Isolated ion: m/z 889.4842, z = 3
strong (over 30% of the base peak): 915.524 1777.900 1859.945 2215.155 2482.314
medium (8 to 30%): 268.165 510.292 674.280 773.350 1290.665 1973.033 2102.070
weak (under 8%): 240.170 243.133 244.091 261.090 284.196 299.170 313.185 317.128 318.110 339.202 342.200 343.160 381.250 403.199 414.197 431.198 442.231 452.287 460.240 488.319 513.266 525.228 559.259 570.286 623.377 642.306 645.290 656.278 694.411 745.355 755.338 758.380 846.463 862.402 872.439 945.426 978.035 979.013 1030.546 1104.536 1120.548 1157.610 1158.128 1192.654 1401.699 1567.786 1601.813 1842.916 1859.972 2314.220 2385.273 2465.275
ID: AIPAVLEIPSKEQPYDPSKDSILR (very likely, 90%)
Mods: none; Calculated mass: 2665.4327 Da; Bonds covered: 11 of 23; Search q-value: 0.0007; Source protein: V-type proton ATPase subunit F (NEMVEDRAFT_v1g226158, A7RG58); Position in protein: 92-115; Taxon: Nematostella vectensis
Annotated peaks:
int(LE)	243.133
int(PAV)	268.165
int(AVL)	284.196
int(PSK)	313.185
int(VLE)	342.200
int(IPAV)	381.250
int(PSKE)	442.231
b5	452.287
y4	488.319
int(PAVLE)	510.292
int(PSKEQ)	570.286
int(PAVLEI)	623.377
b7	694.411
y8	915.524
y9	1030.546
y20++	1157.610
y11	1290.665
y12-NH3	1401.699
y16-NH3	1842.916
y16	1859.945
y17	1973.033
y18	2102.070
y19	2215.155
y20	2314.220
y21	2385.273
y22-NH3	2465.275
y22	2482.314

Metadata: Species of origin: Nematostella vectensis. The proteins were cleaved with trypsin. MS instrument: Q Exactive. The software merged each recognised isotope cluster into one peak at charge 1.